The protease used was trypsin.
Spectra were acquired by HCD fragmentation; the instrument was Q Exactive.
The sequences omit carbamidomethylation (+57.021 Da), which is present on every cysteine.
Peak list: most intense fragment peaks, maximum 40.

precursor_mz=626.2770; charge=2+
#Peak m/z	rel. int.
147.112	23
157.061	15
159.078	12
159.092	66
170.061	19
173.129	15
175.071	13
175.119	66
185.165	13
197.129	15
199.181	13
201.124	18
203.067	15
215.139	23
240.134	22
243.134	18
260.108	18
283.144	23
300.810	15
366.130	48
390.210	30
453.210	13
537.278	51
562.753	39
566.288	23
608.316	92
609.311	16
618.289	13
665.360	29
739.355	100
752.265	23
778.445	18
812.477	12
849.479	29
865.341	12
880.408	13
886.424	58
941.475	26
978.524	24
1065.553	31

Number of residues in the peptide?
Residue count: 11.

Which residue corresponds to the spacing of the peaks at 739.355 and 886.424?
With a residue mass of 147.068, phenylalanine (F) matches the gap of 147.069.

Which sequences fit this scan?
SDYFMAFSAGR
Estimated probability: 99%
Not ruled out: none

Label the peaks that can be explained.
- 159.078: int. SA
- 175.071: a2
- 175.119: y1
- 203.067: b2
- 366.130: b3
- 390.210: y4
- 537.278: y5
- 608.316: y6
- 739.355: y7
- 886.424: y8

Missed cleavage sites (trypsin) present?
None were missed.